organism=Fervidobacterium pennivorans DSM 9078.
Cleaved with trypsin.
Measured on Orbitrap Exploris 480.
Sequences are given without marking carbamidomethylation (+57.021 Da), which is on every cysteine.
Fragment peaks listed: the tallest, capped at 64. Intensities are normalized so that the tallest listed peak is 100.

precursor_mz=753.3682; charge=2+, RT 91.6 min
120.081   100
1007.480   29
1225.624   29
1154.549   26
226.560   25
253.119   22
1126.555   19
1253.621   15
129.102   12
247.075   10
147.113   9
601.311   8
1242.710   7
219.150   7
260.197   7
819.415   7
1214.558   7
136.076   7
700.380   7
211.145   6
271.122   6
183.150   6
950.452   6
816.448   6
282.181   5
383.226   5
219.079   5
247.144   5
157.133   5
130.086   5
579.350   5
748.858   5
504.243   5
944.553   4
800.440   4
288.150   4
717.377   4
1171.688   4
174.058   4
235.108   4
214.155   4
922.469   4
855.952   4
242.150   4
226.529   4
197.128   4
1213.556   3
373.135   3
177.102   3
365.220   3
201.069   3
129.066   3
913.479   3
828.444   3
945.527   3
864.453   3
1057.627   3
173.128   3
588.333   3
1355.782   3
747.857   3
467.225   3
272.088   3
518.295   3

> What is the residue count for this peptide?
Length: 13 residues.

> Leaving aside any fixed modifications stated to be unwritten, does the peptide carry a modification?
No, none.

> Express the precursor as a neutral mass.
Neutral mass = 2 × (m/z − 1.00728) = 1504.722 Da.

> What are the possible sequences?
MRPITYGMGFVFS
ID confidence: almost certain, 99%
Close rivals: none

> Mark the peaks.
imm. F (120.081) | imm. Y (136.076) | int PI-CO (183.150) | int PI (211.145) | int FV-CO (219.150) | y2-H2O (235.108) | int FV (247.144) | y2 (253.119) | b2-NH3 (271.122) | b2 (288.150) | b8-NH3++ (467.225) | b9++ (504.243) | b7 (819.415) | a8 (922.469) | b8 (950.452) | b9 (1007.480) | a10 (1126.555) | b10 (1154.549) | a11 (1225.624) | b11 (1253.621)

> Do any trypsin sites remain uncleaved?
No site was missed.

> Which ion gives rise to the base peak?
The peak at m/z 120.081 comes from imm. F, that is, the immonium ion of phenylalanine.